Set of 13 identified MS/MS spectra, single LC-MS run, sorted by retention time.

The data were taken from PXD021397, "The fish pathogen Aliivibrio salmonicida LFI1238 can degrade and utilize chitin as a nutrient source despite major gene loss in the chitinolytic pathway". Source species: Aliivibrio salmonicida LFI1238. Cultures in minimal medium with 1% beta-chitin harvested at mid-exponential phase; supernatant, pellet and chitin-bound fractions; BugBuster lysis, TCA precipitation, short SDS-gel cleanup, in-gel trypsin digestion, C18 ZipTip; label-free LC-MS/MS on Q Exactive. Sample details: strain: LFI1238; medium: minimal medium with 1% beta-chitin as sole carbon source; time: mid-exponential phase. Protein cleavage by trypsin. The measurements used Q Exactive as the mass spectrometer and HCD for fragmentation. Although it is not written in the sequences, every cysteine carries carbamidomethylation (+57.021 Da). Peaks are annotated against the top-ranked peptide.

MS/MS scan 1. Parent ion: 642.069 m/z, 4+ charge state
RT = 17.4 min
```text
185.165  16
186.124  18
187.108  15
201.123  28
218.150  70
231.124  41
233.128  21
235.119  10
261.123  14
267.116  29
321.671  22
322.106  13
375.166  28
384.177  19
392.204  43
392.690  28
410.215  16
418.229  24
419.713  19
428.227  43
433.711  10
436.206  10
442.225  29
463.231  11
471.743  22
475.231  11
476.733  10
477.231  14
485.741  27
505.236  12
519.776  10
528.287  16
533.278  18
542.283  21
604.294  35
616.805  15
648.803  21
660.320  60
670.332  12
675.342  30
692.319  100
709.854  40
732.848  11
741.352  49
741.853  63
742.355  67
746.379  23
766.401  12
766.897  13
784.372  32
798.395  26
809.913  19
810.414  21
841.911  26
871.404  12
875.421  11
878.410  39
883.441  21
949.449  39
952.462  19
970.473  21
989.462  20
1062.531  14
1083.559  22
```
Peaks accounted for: 218.150 y_2 +AK, 418.229 y_4 +AE, 604.294 y_6 +GE, 741.352 y_7 +H, 878.410 y_8 +H, 949.449 y_9 +A, 475.231 y_9 2+, 1062.531 y_10 +I, 648.803 y_12 2+ +SM(ox), 692.319 y_13 2+ +S, 741.853 y_14 2+ +V, 798.395 y_15 2+ +L, 841.911 y_16 2+ +S, 410.215 b_4, 670.332 b_6 +PY, 784.372 b_7 +N, 392.690 b_7 2+, 883.441 b_8 +V, 442.225 b_8 2+, 970.473 b_9 +S, 485.741 b_9 2+, 1083.559 b_10 +L, 542.283 b_10 2+, 201.123 y_2-NH3, 616.805 y_12-CH4SO 2+, 660.320 y_13-CH4SO 2+, 709.854 y_14-CH4SO 2+, 732.848 y_14-H2O 2+, 766.401 y_15-CH4SO 2+, 809.913 y_16-CH4SO 2+, 392.204 b_4-H2O, 384.177 b_7-NH3 2+, 433.711 b_8-NH3 2+, 952.462 b_9-H2O, 476.733 b_9-H2O 2+, 477.231 b_9-NH3 2+, 533.278 b_10-H2O 2+, 186.124 internal-GK, 187.108 internal-VS, 233.128 internal-PY-CO, 235.119 internal-HP, 261.123 internal-PY, 322.106 internal-SSM(ox), 375.166 internal-PYN, 742.355 y_14 2+ 13C, 766.897 y_15-CH4SO 2+ 13C, 810.414 y_16-CH4SO 2+ 13C
Best hit: SGKHPYNVSLVSSM(ox)IAHHGEAEAK
Conf.: near certain, 99%
Calculated mass: 2564.2442 Da | Bond coverage: 15 of 23 | Order not fixed by the main ion series: S1-H4, P5-Y6, S13-M14, G19-E20, A21-E22, A23-K24

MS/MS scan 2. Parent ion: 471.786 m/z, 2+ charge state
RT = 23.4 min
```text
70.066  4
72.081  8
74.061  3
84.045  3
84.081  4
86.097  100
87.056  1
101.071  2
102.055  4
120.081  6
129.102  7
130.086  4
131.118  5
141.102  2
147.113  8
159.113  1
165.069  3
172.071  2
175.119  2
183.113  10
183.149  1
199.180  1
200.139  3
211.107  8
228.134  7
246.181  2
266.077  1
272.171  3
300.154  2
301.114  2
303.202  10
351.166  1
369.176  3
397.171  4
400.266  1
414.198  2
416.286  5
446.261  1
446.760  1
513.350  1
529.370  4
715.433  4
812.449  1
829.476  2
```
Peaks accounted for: 147.113 y_1 +K, 246.181 y_2 +V, 303.202 y_3 +G, 416.286 y_4 +I, 529.370 y_5 +I, 715.433 y_7 +GE, 829.476 y_8 +N, 228.134 b_2 +LN, 414.198 b_4 +GE, 129.102 y_1-H2O, 130.086 y_1-NH3, 812.449 y_8-NH3, 211.107 b_2-NH3, 397.171 b_4-NH3, 200.139 a_2, 172.071 internal-NG, 300.154 internal-GEI, 301.114 internal-NGE, 72.081 imm V, 84.045 imm E-H2O, 84.081 imm K-NH3, 86.097 imm L/I, 87.056 imm N, 102.055 imm E
Best hit: LNGEIIGVK
Conf.: near certain, 99%
Calculated mass: 941.5546 Da | Bond coverage: 7 of 8 | Order not fixed by the main ion series: G3-E4

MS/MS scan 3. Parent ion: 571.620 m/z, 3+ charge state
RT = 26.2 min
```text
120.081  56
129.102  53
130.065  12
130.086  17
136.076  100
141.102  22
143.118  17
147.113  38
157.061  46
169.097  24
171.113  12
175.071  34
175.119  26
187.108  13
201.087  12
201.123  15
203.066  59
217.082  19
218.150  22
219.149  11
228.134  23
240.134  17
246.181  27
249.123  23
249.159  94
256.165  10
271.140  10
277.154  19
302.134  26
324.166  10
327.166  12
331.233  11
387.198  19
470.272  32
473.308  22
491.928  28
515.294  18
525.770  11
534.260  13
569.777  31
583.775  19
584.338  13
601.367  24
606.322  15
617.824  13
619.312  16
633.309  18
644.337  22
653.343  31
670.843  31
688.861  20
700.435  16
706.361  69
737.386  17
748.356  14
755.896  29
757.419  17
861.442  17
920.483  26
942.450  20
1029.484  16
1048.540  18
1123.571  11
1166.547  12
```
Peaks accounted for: 147.113 y_1 +K, 246.181 y_2 +V, 470.272 y_4 +SH, 606.322 y_10 2+, 670.843 y_11 2+ +E, 706.361 y_12 2+ +A, 755.896 y_13 2+ +V, 203.066 b_2 +SD, 302.134 b_3 +V, 129.102 y_1-H2O, 130.086 y_1-NH3, 175.071 a_2, 324.166 internal-SHV
Best hit: SDVAEELDRLDSHVK
Conf.: near certain, 99%
Calculated mass: 1711.8377 Da | Bond coverage: 7 of 14 | Order not fixed by the main ion series: S1-D2, E6-D11, S12-H13
Likely interfering peptide: AGLPAASVQYIEKPDR (3+), giving 175.119 y_1, 387.198 y_3, 515.294 y_4, 644.337 y_5, 757.419 y_6, 920.483 y_7, 1048.540 y_8

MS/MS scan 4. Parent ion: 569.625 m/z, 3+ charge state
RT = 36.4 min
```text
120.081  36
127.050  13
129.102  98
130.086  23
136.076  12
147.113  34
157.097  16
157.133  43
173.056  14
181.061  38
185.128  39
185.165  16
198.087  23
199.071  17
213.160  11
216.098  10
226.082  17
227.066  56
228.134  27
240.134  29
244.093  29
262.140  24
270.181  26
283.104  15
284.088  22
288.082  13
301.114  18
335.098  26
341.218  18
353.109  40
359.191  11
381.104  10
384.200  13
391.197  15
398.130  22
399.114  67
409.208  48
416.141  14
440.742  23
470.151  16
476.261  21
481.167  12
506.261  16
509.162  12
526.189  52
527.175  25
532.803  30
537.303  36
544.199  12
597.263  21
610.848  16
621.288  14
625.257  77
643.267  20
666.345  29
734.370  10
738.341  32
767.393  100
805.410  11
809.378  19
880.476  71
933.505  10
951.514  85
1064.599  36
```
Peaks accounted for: 147.113 y_1 +K, 262.140 y_2 +D, 409.208 y_3 +F, 537.303 y_4 +K, 666.345 y_5 +E, 767.393 y_6 +T, 384.200 y_6 2+, 880.476 y_7 +L, 440.742 y_7 2+, 951.514 y_8 +A, 476.261 y_8 2+, 1064.599 y_9 +L, 532.803 y_9 2+, 610.848 y_11 2+ +GV, 244.093 b_2 +QD, 301.114 b_3 +G, 416.141 b_4 +D, 544.199 b_6 +AG, 643.267 b_7 +V, 129.102 y_1-H2O, 130.086 y_1-NH3, 391.197 y_3-H2O, 933.505 y_8-H2O, 226.082 b_2-H2O, 227.066 b_2-NH3, 283.104 b_3-H2O, 284.088 b_3-NH3, 398.130 b_4-H2O, 399.114 b_4-NH3, 470.151 b_5-NH3, 526.189 b_6-H2O, 527.175 b_6-NH3, 625.257 b_7-H2O, 738.341 b_8-H2O, 809.378 b_9-H2O, 216.098 a_2, 157.097 internal-GV, 157.133 internal-LA-CO, 173.056 internal-DG, 185.128 internal-LA, 185.165 internal-VL-CO, 213.160 internal-VL, 228.134 internal-AGV, 270.181 internal-GVL, 288.082 internal-DGD, 341.218 internal-AGVL, 359.191 internal-TEK, 506.261 internal-TEKF, 120.081 imm F
Best hit: QDGDAGVLALTEKFDK
Conf.: near certain, 99%
Calculated mass: 1705.8523 Da | Bond coverage: 14 of 15 | Order not fixed by the main ion series: Q1-D2

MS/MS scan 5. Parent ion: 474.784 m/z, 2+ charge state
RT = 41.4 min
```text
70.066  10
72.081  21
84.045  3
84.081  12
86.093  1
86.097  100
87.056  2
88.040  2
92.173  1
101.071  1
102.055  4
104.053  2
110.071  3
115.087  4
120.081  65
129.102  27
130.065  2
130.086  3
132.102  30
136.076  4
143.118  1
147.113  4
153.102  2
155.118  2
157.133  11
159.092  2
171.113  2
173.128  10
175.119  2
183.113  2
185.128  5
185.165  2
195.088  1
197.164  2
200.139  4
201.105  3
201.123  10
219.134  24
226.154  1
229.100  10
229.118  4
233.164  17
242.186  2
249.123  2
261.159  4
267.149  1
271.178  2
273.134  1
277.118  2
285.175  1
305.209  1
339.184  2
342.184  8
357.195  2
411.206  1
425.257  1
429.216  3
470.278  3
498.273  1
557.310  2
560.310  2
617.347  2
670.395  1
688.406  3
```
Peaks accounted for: 132.102 y_1 +L, 219.134 y_2 +S, 560.310 y_5 +PML, 688.406 y_6 +K, 261.159 b_2 +FL, 617.347 b_5 +KPM, 201.123 y_2-H2O, 670.395 y_6-H2O, 233.164 a_2, 201.105 internal-PM-CO, 226.154 internal-KP, 229.100 internal-PM, 242.186 internal-LK, 342.184 internal-PML, 357.195 internal-KPM, 429.216 internal-PMLS, 470.278 internal-LKPM, 70.066 imm P, 84.081 imm K-NH3, 86.097 imm L/I, 104.053 imm M, 120.081 imm F
Best hit: FLKPMLSL
Conf.: near certain, 99%
Calculated mass: 947.5514 Da | Bond coverage: 5 of 7 | Order not fixed by the main ion series: F1-L2, P4-M5

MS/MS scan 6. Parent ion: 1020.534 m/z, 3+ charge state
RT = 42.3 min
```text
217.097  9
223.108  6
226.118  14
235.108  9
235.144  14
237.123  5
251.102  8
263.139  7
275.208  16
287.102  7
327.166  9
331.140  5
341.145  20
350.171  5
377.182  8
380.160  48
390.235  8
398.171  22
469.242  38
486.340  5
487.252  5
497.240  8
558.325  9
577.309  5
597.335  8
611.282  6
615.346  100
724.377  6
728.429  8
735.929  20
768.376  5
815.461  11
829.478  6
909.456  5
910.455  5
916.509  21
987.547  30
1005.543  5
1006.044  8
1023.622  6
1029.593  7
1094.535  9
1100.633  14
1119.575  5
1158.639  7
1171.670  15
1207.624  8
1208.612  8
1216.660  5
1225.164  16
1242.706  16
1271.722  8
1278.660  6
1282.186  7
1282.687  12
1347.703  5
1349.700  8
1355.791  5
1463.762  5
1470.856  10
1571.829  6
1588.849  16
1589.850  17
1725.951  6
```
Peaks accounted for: 275.208 y_2 +KK, 390.235 y_3 +D, 615.346 y_5 +PQ, 728.429 y_6 +I, 815.461 y_7 +S, 916.509 y_8 +T, 987.547 y_9 +A, 1100.633 y_10 +I, 1171.670 y_11 +A, 1242.706 y_12 +A, 1355.791 y_13 +I, 1725.951 y_17, 1005.543 y_19 2+ +HF, 1225.164 y_23 2+, 1282.186 y_24 2+ +N, 235.108 b_2 +FS, 398.171 b_3 +Y, 497.240 b_4 +V, 611.282 b_5 +N, 909.456 b_16 2+, 597.335 y_5-H2O, 1216.660 y_23-NH3 2+, 217.097 b_2-H2O, 380.160 b_3-H2O, 469.242 a_4, 223.108 internal-SY-CO, 226.118 internal-PQ, 235.144 internal-YV-CO, 251.102 internal-SY, 263.139 internal-YV, 327.166 internal-PTQ, 341.145 internal-PQD, 350.171 internal-SYV, 377.182 internal-YVN, 577.309 internal-PTQIH, 724.377 internal-PTQIHF, 1006.044 y_19 2+ 13C, 1282.687 y_24 2+ 13C
Best hit: FSYVNPTQIHFGQGQIAAIATSIPQDKK
Conf.: near certain, 99%
Calculated mass: 3058.5876 Da | Bond coverage: 17 of 27 | Order not fixed by the main ion series: F1-S2, P6-I9, H10-F11, G12-Q15, P24-Q25

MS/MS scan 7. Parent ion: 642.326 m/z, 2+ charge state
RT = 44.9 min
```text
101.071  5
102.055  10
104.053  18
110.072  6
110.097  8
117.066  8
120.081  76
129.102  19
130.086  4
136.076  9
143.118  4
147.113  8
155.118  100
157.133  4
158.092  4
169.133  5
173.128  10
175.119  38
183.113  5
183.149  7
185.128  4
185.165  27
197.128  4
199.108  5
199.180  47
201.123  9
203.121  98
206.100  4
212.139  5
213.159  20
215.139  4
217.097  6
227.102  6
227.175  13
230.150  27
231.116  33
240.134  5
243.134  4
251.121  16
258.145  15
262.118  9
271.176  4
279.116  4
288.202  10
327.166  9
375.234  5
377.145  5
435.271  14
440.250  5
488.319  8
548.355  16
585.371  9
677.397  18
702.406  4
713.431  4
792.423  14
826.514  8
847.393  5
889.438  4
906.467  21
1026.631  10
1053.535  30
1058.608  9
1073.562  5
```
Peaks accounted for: 175.119 y_1 +R, 288.202 y_2 +I, 435.271 y_3 +F, 548.355 y_4 +L, 677.397 y_5 +E, 792.423 y_6 +D, 906.467 y_7 +N, 1053.535 y_8 +F, 231.116 b_2 +VM, 158.092 y_1-NH3, 271.176 y_2-NH3, 889.438 y_7-NH3, 203.121 a_2, 215.139 internal-EL-CO, 243.134 internal-EL, 251.121 internal-MF-CO, 262.118 internal-FN, 279.116 internal-MF, 377.145 internal-FND, 102.055 imm E, 104.053 imm M, 120.081 imm F
Best hit: VMFNDELFIR
Conf.: near certain, 99%
Calculated mass: 1282.6380 Da | Bond coverage: 8 of 9 | Order not fixed by the main ion series: V1-M2

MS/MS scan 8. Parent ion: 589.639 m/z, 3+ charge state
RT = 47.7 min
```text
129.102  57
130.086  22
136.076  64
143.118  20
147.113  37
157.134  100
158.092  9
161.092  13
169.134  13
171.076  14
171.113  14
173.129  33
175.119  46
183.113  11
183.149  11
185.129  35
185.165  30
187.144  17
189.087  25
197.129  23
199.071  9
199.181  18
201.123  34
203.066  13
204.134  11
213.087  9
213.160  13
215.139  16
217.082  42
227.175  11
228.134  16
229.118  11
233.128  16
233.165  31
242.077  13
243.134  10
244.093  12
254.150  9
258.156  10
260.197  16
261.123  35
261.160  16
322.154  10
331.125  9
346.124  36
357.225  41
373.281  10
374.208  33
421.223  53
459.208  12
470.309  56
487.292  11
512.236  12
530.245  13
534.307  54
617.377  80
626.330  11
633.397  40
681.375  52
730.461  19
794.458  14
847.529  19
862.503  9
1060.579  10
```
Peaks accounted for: 175.119 y_1 +R, 322.154 y_2 +M(ox), 421.223 y_3 +V, 534.307 y_4 +I, 681.375 y_5 +F, 794.458 y_6 +L, 185.129 b_2 +AI, 530.245 b_5 +SEE, 158.092 y_1-NH3, 258.156 y_2-CH4SO, 357.225 y_3-CH4SO, 470.309 y_4-CH4SO, 617.377 y_5-CH4SO, 730.461 y_6-CH4SO, 1060.579 y_9-CH4SO, 254.150 b_3-H2O, 512.236 b_5-H2O, 157.134 a_2, 331.125 internal-SDQ, 346.124 internal-SEE, 459.208 internal-ISEE
Best hit: AISEELSDQLFIVM(ox)R
Conf.: near certain, 99%
Calculated mass: 1765.8920 Da | Bond coverage: 8 of 14 | Order not fixed by the main ion series: A1-I2, S3-E5, L6-Q9

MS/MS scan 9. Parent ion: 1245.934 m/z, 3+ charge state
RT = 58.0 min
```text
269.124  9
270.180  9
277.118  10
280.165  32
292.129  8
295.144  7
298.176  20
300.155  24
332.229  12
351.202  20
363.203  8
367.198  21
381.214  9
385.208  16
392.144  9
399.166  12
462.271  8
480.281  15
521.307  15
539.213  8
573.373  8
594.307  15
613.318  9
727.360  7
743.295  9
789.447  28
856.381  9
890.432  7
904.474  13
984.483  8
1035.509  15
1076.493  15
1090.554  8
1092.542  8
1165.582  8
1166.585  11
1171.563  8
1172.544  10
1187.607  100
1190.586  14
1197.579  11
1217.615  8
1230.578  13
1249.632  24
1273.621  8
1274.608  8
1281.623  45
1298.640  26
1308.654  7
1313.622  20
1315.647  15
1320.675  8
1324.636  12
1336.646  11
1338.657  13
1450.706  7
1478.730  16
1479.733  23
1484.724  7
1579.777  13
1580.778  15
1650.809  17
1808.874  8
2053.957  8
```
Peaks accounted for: 332.229 y_3 +KGK, 573.373 y_5 +QL, 789.447 y_7 +SE, 904.474 y_8 +D, 1187.607 y_10 +PW, 594.307 y_10 2+, 1478.730 y_12 +YQ, 1579.777 y_13 +T, 1650.809 y_14 +A, 1808.874 y_16 +SA, 298.176 b_3 +TVP, 1298.640 y_11-NH3, 280.165 b_3-H2O, 381.214 b_4-H2O, 480.281 b_5-H2O, 270.180 a_3, 277.118 internal-FE, 292.129 internal-YQ, 295.144 internal-FF, 300.155 internal-GEI, 385.208 internal-PTVS, 392.144 internal-FED, 399.166 internal-PWD, 539.213 internal-FFED, 613.318 internal-PTVSID, 743.295 internal-PWDSEQ, 1479.733 y_12 13C, 1580.778 y_13 13C
Best hit: TVPTVSIDNYGEIFFEDSAATYQPWDSEQLKGK
Conf.: very likely, 90%
Calculated mass: 3734.7628 Da | Bond coverage: 10 of 32 | Order not fixed by the main ion series: T1-P3, T4-D17, S18-A19, Y22-Q23, P24-W25, S27-E28, Q29-L30, K31-K33

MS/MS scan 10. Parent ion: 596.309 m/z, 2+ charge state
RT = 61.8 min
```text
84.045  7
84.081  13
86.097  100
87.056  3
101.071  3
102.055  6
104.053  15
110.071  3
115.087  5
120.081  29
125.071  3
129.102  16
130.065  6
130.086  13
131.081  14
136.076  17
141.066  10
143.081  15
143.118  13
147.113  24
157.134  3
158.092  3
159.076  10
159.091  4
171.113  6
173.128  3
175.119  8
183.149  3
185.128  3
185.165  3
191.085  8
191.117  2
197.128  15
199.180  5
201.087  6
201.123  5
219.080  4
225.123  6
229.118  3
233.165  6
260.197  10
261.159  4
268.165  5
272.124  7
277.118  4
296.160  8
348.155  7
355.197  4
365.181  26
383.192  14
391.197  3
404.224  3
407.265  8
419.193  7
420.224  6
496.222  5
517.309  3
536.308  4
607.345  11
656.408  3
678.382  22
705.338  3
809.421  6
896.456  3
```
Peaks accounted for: 147.113 y_1 +K, 260.197 y_2 +I, 407.265 y_3 +F, 536.308 y_4 +E, 607.345 y_5 +A, 678.382 y_6 +A, 809.421 y_7 +M, 896.456 y_8 +S, 225.123 b_2 +(pyro)-QL, 296.160 b_3 +A, 383.192 b_4 +S, 129.102 y_1-H2O, 130.086 y_1-NH3, 365.181 b_4-H2O, 496.222 b_5-H2O, 84.045 a_1, 197.128 a_2, 268.165 a_3, 355.197 a_4, 115.087 internal-AA-CO, 131.081 internal-AS-CO, 141.066 internal-AS-H2O, 143.081 internal-AA, 157.134 internal-LA-CO, 159.076 internal-AS, 185.128 internal-LA, 191.085 internal-SM-CO, 201.087 internal-AE, 219.080 internal-SM, 233.165 internal-FI-CO, 261.159 internal-FI, 272.124 internal-AAE, 277.118 internal-EF, 348.155 internal-AEF, 419.193 internal-AAEF, 84.081 imm K-NH3, 86.097 imm L/I, 101.071 imm Q, 102.055 imm E, 104.053 imm M, 120.081 imm F
Best hit: (pyro)-QLASMAAEFIK
Conf.: near certain, 99%
Calculated mass: 1190.6005 Da | Bond coverage: 9 of 10 | Order not fixed by the main ion series: Q1-L2

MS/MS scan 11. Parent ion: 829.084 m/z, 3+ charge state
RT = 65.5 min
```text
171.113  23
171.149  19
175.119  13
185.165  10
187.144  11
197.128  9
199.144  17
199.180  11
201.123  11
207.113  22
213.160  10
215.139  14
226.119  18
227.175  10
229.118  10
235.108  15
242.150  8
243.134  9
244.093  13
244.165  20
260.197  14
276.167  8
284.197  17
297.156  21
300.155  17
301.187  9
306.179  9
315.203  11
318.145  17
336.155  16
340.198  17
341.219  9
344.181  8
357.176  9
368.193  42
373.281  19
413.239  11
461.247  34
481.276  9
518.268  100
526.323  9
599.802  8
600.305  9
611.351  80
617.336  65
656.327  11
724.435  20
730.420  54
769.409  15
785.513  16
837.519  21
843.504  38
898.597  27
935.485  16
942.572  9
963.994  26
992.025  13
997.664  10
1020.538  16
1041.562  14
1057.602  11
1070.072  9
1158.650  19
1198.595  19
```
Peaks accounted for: 260.197 y_2 +LK, 373.281 y_3 +L, 187.144 y_3 2+, 785.513 y_7, 898.597 y_8 +L, 997.664 y_9 +V, 235.108 b_2 +AY, 336.155 b_3 +T, 1198.595 y_21-H2O 2+, 318.145 b_3-H2O, 207.113 a_2
Best hit: AYTLEVEEGSDM(ox)M(ox)VLDALILLK
Conf.: very likely, 90%
Calculated mass: 2484.2379 Da | Bond coverage: 7 of 21 | Order not fixed by the main ion series: A1-Y2, L4-M13, D16-I19, L21-K22

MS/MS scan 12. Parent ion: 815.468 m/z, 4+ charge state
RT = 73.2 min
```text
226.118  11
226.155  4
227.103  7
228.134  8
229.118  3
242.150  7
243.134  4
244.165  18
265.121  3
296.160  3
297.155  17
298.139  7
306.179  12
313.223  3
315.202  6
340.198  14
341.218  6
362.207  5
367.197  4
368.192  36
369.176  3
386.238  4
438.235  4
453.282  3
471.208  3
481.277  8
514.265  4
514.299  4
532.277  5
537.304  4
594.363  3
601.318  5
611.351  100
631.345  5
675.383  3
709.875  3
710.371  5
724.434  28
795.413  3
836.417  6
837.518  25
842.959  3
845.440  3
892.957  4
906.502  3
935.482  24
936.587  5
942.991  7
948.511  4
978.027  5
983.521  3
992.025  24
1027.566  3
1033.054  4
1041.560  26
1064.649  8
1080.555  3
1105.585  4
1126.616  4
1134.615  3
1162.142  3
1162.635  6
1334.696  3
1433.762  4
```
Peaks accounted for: 244.165 y_2 +PK, 315.202 y_3 +A, 386.238 y_4 +A, 514.299 y_6 +GA, 611.351 y_7 +P, 306.179 y_7 2+, 724.434 y_8 +I, 837.518 y_9 +L, 936.587 y_10 +V, 1064.649 y_12 +GA, 362.207 b_3 +VVY, 948.511 b_9, 935.482 b_17 2+, 992.025 b_18 2+ +L, 1041.560 b_19 2+ +V, 1126.616 b_21 2+ +IG, 226.155 y_2-H2O, 532.277 b_5-H2O, 631.345 b_6-H2O, 1033.054 b_19-NH3 2+, 226.118 internal-PGA, 228.134 internal-GAV, 229.118 internal-DL, 242.150 internal-IGA, 243.134 internal-IE, 297.155 internal-PGAA, 341.218 internal-VIGA, 368.192 internal-PGAAA
Best hit: VVYSTVDAIEKHVLEADLVIGAVLIPGAAAPK
Conf.: very likely, 90%
Calculated mass: 3257.8275 Da | Bond coverage: 15 of 31 | Order not fixed by the main ion series: V1-Y3, S4-I9, E10-D17, G27-A28, P31-K32

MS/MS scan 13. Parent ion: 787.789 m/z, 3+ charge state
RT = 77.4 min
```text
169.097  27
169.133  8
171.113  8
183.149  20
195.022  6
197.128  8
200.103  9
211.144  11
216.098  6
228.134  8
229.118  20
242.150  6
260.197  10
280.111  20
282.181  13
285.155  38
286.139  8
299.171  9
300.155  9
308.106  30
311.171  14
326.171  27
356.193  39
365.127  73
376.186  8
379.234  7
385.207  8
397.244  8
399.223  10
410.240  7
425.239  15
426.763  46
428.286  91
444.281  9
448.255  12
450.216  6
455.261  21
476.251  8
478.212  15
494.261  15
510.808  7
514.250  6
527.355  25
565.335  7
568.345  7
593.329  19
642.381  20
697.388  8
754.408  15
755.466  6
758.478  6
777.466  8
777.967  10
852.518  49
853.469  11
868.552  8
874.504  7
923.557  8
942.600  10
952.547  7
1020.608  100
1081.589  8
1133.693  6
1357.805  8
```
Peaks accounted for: 260.197 y_2 +IK, 428.286 y_4 +PA, 527.355 y_5 +V, 642.381 y_6 +D, 755.466 y_7 +I, 852.518 y_8 +P, 426.763 y_8 2+, 923.557 y_9 +A, 1020.608 y_10 +P, 510.808 y_10 2+, 1133.693 y_11 +L, 285.155 b_3 +GVQ, 356.193 b_4 +A, 455.261 b_5 +V, 568.345 b_6 +L, 754.408 b_8 +DA, 853.469 b_9 +V, 952.547 b_10 +V, 1081.589 b_11 +E, 169.097 internal-PA, 169.133 internal-VP-CO, 171.113 internal-AV, 183.149 internal-LP-CO, 197.128 internal-VP, 200.103 internal-QA, 211.144 internal-LP, 228.134 internal-VQ, 229.118 internal-LD, 282.181 internal-LPA, 286.139 internal-DAV, 299.171 internal-VQA, 300.155 internal-LDA, 326.171 internal-PID, 376.186 internal-VEF, 379.234 internal-LPAP, 385.207 internal-DAVV, 399.223 internal-AVLD, 425.239 internal-PIDV, 494.261 internal-PAPID, 593.329 internal-PAPIDV
Best hit: GVQAVLDAVVEFLPAPIDVPAIK
Conf.: near certain, 99%
Calculated mass: 2360.3355 Da | Bond coverage: 17 of 22 | Order not fixed by the main ion series: G1-Q3, D7-A8, P20-A21, I22-K23